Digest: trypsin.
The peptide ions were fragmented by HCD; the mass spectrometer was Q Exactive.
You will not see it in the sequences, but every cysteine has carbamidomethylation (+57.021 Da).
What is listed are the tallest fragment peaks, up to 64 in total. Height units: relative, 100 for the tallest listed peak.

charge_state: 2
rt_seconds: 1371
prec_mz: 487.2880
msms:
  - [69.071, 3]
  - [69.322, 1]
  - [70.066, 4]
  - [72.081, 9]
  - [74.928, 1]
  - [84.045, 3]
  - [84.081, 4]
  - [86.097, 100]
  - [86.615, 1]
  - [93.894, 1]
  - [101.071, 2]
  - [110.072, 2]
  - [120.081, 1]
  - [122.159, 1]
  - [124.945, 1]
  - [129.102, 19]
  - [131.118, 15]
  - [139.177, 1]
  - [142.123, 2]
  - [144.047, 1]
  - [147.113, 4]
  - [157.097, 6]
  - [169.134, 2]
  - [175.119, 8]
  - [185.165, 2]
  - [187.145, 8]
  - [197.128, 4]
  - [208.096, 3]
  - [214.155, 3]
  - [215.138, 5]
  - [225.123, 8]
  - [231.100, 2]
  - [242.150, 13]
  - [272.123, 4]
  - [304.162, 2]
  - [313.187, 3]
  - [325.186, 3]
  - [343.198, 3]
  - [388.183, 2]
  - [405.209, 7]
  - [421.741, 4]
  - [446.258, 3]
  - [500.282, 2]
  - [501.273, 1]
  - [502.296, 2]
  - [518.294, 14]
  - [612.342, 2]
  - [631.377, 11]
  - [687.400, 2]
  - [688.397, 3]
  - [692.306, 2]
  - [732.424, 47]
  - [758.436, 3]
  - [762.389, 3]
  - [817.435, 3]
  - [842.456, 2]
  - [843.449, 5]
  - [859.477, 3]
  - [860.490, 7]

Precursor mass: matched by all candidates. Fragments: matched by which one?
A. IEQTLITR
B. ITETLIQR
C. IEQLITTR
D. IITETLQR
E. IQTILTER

E, peptide IQTILTER.

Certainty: 99%
Identified fragments:
* 175.119 = y1
* 304.162 = y2
* 405.209 = y3
* 518.294 = y4
* 631.377 = y5
* 732.424 = y6
* 860.490 = y7
* 242.150 = b2
* 343.198 = b3
* 388.183 = y3-17
* 500.282 = y4-18
* 421.741 = y7-18^2+
* 225.123 = b2-17
* 325.186 = b3-18
* 214.155 = a2
* 187.145 = int TI-28
* 197.128 = int TI-18
* 215.138 = int TI
* 231.100 = int TE
* 84.045 = E-18 immonium
* 86.097 = L/I immonium
* 101.071 = Q immonium